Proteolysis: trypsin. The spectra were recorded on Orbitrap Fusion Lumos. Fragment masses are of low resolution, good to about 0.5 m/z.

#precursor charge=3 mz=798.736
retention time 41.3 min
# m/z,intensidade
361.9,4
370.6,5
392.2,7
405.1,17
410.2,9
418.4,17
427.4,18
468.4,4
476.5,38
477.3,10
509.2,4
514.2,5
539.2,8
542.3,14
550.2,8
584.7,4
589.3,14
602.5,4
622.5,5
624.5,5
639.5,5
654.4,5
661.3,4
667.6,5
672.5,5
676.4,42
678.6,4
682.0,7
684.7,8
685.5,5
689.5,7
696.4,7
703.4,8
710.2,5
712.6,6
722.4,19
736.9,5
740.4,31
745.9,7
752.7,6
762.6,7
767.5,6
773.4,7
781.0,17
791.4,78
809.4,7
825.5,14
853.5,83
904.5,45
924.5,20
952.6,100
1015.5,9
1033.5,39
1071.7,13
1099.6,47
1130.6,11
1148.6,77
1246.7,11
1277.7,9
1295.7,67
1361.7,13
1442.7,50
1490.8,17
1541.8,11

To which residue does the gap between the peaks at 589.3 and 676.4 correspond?
gap=87.1; residue=serine (S); residue mass=87.0

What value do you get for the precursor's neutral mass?
Take the m/z, subtract 1.00728, multiply what remains by 3, and you get 2393.186 Da.

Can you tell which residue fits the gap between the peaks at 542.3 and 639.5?
Subtraction gives 97.2, which matches the residue mass of proline (P) (97.1).

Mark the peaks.
- y3, 405.1
- y4, 476.5
- y5, 589.3
- y6, 676.4
- y7, 791.4
- y8, 904.5
- y9, 1033.5
- y10, 1148.6
- y11, 1295.7
- y12, 1442.7
- y13, 1541.8
- b5, 542.3
- b6, 639.5
- b7, 740.4
- b8, 853.5
- b8(2+), 427.4
- b9, 952.6
- b10, 1099.6
- b10(2+), 550.2
- b11, 1246.7
- b12, 1361.7
- b13, 1490.8
- b13(2+), 745.9
- y7-18, 773.4
- y9-18, 1015.5
- y10-18, 1130.6
- y11-18, 1277.7
- y13-18(2+), 762.6
- b8-18(2+), 418.4
- b12-18(2+), 672.5
- b13-18(2+), 736.9
- a8, 825.5
- a9, 924.5
- a10, 1071.7
- y4 M+1, 477.3

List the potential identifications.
{"ARENAPTIVFFDEIDSIATER": 0.99}

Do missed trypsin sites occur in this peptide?
No cut occurred after R2, so the count is 1.

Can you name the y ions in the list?
y3, y4, y5, y6, y7, y8, y9, y10, y11, y12 and y13.